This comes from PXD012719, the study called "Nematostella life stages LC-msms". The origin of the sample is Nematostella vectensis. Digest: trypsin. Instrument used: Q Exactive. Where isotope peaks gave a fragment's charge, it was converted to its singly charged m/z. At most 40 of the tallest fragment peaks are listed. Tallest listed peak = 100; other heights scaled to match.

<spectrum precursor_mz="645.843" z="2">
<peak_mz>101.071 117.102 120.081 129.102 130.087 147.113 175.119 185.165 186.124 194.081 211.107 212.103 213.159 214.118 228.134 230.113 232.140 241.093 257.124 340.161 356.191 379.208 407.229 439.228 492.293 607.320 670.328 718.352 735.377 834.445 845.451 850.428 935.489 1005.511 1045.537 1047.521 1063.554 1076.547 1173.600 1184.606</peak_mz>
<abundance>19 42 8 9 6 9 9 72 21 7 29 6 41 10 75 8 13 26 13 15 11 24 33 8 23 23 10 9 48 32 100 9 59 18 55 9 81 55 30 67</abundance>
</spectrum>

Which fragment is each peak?
175.12 y(1) +R | 232.14 y(2) +G | 379.21 y(3) +F | 492.29 y(4) +I | 607.32 y(5) +D | 735.38 y(6) +Q | 834.45 y(7) +V | 935.49 y(8) +T | 1063.55 y(9) +Q | 228.13 b(2) +VQ | 356.19 b(3) +Q | 718.35 y(6)-NH3 | 1045.54 y(9)-H2O | 1173.60 y(10)-H2O | 211.11 b(2)-NH3 | 439.23 b(4)-H2O | 212.10 int QT-H2O | 230.11 int QT | 257.12 int QQ | 101.07 imm. Q | 120.08 imm. F

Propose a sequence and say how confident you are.
VQQTVQDIFGR
Conf.: 99%

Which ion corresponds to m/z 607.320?
For m/z 607.320, the assignment is y(5): the last 5 residues (DIFGR), charge 1+.